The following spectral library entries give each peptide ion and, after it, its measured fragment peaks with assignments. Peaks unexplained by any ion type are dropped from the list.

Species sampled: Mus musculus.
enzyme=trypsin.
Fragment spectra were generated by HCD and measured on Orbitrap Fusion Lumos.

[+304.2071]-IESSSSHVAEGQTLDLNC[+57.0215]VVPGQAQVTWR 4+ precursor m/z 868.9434
175.119 (1014) [y1]
283.140 (758) [int. PGQ]
390.303 (521) [a1]
418.298 (811) [b1]
462.245 (555) [y3]
516.769 (1103) [b7^2]
521.776 (1406) [y9^2]
566.303 (1277) [b8^2]
601.821 (1101) [b9^2]
666.342 (1818) [b10^2]
694.853 (751) [b11^2]
758.881 (2125) [b12^2]
760.409 (566) [y6]
800.400 (1970) [b13-18^2]
809.406 (1355) [b13^2]
856.943 (629) [b14-18^2]
865.950 (541) [b14^2]
923.460 (5098) [b15^2]
945.492 (1126) [y8]
980.002 (844) [b16^2]
1025.519 (719) [y9-17]
1032.529 (679) [b7]
1037.024 (705) [b17^2]
1042.543 (10000) [y9]
1071.538 (660) [y19^2]
1131.596 (589) [b8]
1141.614 (1773) [y10]
Posterior probability: 0.99

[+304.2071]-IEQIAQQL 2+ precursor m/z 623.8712
101.071 (1027) [imm(Q)]
102.055 (640) [imm(E)]
242.151 (2054) [y2-18]
243.134 (2206) [y2-17]
260.161 (1030) [y2]
305.215 (1633) [intact tag]
390.304 (581) [a1]
418.300 (2417) [b1]
547.344 (2949) [b2]
675.401 (10000) [b3]
760.491 (785) [a4]
788.483 (3359) [b4]
859.523 (3750) [b5]
987.579 (911) [b6]
Posterior probability: 0.99

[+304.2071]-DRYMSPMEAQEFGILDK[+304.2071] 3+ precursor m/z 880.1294
101.071 (1048) [imm(Q)]
120.081 (1808) [imm(F)]
305.215 (2412) [intact tag]
451.320 (10000) [y1]
566.347 (5605) [y2]
657.814 (5303) [b8^2]
679.432 (5342) [y3]
693.329 (3623) [b9^2]
757.358 (5493) [b10^2]
821.881 (7163) [b11^2]
849.538 (3486) [y5]
923.928 (1904) [b13^2]
924.429 (2847) [b13^2 iso1]
996.606 (1708) [y6]
1314.611 (1233) [b8]
Posterior probability: 0.90

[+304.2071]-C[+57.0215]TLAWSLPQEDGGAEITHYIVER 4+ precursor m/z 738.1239
159.092 (5933) [imm(W)]
175.119 (1909) [y1]
198.123 (1151) [int. PQ-28]
226.118 (4463) [int. PQ]
331.187 (1071) [y5-18^2]
340.193 (1261) [y5^2]
355.161 (1624) [int. PQE]
403.230 (1545) [y3]
408.721 (804) [y6^2]
465.245 (1453) [b1]
470.189 (1641) [int. PQED]
516.314 (1715) [y4]
548.283 (1006) [b2-18]
566.294 (3733) [b2]
605.297 (961) [y16^3]
651.384 (836) [a3]
672.849 (1591) [y12^2]
679.378 (8018) [b3]
750.414 (10000) [b4]
794.885 (863) [y14^2]
816.438 (2328) [y6]
850.402 (1888) [y15-17^2]
907.439 (5415) [y16^2]
917.483 (3726) [y7]
936.494 (1064) [b5]
1005.517 (4294) [b6-18]
1023.522 (2043) [b6]
1030.570 (1919) [y8]
1118.597 (861) [b7-18]
1159.606 (1493) [y9]
1230.643 (761) [y10]
1344.686 (1809) [y12]
1459.709 (903) [y13]
1588.760 (1575) [y14]
Posterior probability: 0.99